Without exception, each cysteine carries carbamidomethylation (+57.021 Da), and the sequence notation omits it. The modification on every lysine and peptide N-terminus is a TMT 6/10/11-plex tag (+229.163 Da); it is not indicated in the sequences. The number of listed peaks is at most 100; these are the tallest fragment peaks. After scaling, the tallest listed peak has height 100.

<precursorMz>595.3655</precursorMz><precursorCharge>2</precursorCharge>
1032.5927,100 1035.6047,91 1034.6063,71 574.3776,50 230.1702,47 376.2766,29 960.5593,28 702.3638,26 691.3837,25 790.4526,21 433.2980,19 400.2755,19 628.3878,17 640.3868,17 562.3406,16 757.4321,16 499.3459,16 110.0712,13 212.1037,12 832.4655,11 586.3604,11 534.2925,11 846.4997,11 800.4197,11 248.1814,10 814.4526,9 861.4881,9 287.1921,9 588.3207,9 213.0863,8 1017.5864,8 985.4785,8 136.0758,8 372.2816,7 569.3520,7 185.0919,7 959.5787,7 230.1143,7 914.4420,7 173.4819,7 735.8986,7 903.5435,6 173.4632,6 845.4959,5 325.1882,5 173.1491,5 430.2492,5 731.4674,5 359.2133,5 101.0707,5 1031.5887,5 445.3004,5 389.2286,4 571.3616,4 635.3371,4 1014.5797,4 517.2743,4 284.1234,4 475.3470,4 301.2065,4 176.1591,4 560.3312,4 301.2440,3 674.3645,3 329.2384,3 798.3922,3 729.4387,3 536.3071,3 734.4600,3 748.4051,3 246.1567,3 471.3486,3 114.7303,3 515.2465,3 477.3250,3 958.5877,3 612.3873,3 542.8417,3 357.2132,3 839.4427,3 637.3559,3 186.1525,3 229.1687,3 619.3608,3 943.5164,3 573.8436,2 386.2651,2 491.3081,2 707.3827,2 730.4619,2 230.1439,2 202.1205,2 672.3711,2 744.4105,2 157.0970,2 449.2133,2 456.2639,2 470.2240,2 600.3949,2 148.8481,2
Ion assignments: 376.28 = y1 | 433.30 = y2 | 562.34 = y3 | 691.38 = y4 | 790.45 = y5 | 903.54 = y6 | 287.19 = b1 | 400.28 = b2 | 499.35 = b3 | 628.39 = b4 | 757.43 = b5 | 814.45 = b6 | 372.28 = a2 | 471.35 = a3 | 600.39 = a4 | 729.44 = a5 | 586.36 = parent-H2O++ | 230.17 = intact tag
Candidate peptides:
  GLVEEGK | 99%
Elemental formula: C47[13C]8H94N10[15N]2O16
Error: +3.7 ppm
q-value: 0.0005
Protein match: glutamine--tRNA ligase (CHLRE_14g614900v5, A0A2K3CXL9)
Protein's organism: Chlamydomonas reinhardtii
Stretches of unproven order: none

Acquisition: The sample was sourced from Chlamydomonas reinhardtii. Sample details: material: extracellular vesicles from culture medium. The protein sample was treated with trypsin for digestion. Spectra were recorded on Orbitrap Fusion using HCD fragmentation.